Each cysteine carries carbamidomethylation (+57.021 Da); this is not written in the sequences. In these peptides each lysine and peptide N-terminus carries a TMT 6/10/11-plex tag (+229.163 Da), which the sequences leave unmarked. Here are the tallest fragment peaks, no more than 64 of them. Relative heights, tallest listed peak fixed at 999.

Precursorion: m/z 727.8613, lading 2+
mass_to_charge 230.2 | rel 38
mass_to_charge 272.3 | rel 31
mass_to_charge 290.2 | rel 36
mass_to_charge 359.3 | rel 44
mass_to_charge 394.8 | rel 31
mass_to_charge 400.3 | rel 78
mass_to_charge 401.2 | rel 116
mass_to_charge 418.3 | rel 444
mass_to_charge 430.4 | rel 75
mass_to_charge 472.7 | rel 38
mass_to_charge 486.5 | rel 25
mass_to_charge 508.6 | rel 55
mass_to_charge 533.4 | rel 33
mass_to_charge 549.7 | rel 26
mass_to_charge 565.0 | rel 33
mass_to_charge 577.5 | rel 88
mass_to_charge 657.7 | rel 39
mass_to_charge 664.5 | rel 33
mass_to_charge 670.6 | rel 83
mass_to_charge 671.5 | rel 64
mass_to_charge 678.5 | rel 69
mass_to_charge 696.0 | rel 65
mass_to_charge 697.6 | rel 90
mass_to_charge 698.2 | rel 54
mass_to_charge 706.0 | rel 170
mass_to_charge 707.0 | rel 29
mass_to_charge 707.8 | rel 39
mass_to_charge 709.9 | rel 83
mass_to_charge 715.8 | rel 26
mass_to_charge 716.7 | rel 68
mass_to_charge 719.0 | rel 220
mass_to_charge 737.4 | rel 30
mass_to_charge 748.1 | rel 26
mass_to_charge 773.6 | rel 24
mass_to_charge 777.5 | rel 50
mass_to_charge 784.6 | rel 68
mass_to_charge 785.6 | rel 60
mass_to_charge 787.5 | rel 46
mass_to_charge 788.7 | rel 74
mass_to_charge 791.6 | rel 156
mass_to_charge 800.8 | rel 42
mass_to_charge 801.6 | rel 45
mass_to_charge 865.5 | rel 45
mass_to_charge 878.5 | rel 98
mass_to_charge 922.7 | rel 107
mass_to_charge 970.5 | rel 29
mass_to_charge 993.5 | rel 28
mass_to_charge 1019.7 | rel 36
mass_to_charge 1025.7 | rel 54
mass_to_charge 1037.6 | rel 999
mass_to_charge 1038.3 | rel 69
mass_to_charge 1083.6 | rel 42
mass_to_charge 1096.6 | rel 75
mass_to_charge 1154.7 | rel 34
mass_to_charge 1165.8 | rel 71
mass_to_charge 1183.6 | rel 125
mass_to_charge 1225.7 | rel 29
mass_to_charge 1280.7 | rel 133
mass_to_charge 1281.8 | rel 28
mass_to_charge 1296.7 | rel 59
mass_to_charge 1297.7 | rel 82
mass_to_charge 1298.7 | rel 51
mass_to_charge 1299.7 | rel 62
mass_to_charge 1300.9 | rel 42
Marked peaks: {"290.2": "y_2 +N[+0.9840]R", "418.3": "y_3 +Q", "533.4": "y_4 +D", "664.5": "y_5 +M", "777.5": "y_6 +I", "878.5": "y_7 +T", "1025.7": "y_8 +F", "1096.6": "y_9 +A", "359.3": "b_1 +E", "430.4": "b_2 +A", "577.5": "b_3 +F", "678.5": "b_4 +T", "791.6": "b_5 +I", "922.7": "b_6 +M", "1037.6": "b_7 +D", "1165.8": "b_8 +Q", "1280.7": "b_9 +N[+0.9840]", "272.3": "y_2-H2O", "400.3": "y_3-H2O", "401.2": "y_3-NH3", "773.6": "b_5-H2O", "1019.7": "b_7-H2O", "719.0": "precursor-H2O(2+)", "1281.8": "b_9 iso1"}
Suggested sequence: EAFTIMDQN[+0.9840]R
ID confidence: good
Molecular formula: C59[13C]4H100N15[15N]O21S
Calculated monoisotopic mass: 1453.7074 Da
Mass error: +0.4 ppm
Backbone bonds with an ion: 9 of 9
Observed mass: 1453.708 Da
Residues the ladder does not order: none

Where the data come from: Sample organism: Mus musculus. Recorded for this sample: strain: Diversity Outbred; material: heart; mixed in run: 10 mice of ages 6, 12 and 18 months, both sexes. The digestion used trypsin. Run on Orbitrap Fusion, fragmented with CID. Fragment m/z values are accurate only to about 0.5.